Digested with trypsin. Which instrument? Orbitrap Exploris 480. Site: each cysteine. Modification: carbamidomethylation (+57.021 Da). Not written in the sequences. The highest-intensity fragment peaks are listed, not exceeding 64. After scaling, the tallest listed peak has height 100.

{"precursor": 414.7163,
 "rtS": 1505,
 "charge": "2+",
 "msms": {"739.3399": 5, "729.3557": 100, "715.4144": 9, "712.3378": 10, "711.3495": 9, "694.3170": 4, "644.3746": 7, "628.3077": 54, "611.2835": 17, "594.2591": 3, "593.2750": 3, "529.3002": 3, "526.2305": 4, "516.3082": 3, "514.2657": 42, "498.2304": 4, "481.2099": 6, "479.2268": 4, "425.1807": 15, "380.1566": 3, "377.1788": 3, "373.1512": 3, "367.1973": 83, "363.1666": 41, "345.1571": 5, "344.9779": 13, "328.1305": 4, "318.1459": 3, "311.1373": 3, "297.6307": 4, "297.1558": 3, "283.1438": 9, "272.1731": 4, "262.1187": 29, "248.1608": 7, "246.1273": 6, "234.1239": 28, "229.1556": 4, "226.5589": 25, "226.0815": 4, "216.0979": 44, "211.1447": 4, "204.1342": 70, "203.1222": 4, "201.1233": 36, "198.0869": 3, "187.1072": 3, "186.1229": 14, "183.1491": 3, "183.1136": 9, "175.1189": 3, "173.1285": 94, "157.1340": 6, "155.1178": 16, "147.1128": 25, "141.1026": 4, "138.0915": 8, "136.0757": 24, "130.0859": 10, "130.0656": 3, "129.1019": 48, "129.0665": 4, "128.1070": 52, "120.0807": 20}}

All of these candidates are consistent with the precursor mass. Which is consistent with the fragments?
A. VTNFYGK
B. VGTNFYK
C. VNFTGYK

Answer: A
How many b and y ions does each candidate match? 7 for A, 2 for B and 3 for C.

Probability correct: 99%
Assigned peaks:
| m/z | ion |
|---|---|
| 729.36 | y6 |
| 173.13 | a2 |
| 367.20 | y3 |
| 204.13 | y2 |
| 628.31 | y5 |
| 129.10 | y1-H2O |
| 216.10 | int TN |
| 514.27 | y4 |
| 363.17 | int TNF |
| 201.12 | b2 |
| 262.12 | int NF |
| 234.12 | int NF-CO |
| 147.11 | y1 |
| 136.08 | imm. Y |
| 120.08 | imm. F |
| 611.28 | y5-NH3 |
| 425.18 | int NFY |
| 186.12 | y2-H2O |
| 130.09 | y1-NH3 |
| 183.11 | b2-H2O |
| 283.14 | int FY-CO |
| 711.35 | y6-H2O |
| 345.16 | int TNF-H2O |
| 526.23 | int TNFY |
| 311.14 | int FY |
| 198.09 | int TN-H2O |
| 187.11 | y2-NH3 |
| 297.16 | b3-H2O |